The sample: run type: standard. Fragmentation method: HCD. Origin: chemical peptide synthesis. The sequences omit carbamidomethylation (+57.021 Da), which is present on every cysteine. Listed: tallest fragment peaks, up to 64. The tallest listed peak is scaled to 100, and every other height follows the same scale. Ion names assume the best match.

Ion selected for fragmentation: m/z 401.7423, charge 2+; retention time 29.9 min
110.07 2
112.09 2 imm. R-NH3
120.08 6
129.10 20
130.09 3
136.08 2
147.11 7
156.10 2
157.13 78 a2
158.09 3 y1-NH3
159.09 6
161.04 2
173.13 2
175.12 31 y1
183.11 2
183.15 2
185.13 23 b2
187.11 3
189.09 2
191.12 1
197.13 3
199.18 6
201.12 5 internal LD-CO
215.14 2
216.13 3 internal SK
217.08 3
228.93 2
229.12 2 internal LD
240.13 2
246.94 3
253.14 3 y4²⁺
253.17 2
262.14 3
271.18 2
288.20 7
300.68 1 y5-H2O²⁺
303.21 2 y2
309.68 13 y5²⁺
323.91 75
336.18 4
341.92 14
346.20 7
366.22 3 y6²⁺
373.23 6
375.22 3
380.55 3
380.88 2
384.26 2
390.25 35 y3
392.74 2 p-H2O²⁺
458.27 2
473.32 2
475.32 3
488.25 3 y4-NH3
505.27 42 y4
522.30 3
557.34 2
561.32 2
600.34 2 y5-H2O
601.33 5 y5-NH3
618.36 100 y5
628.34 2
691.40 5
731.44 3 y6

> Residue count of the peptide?
Length: 7 residues.

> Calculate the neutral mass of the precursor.
Neutral mass = 2 × (m/z − 1.00728) = 801.470 Da.

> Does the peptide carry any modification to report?
No, nothing to report.

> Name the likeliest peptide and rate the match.
  AILDSKR (prob. 99%)

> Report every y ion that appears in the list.
y1, y2, y3, y4, y5 and y6.

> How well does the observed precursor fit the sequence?
theoretical_mz=401.7427; error=-1.0 ppm.

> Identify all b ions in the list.
b2.

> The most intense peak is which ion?
m/z: 618.36 | Ion: y5 | Description: the last 5 residues (LDSKR), charge 1+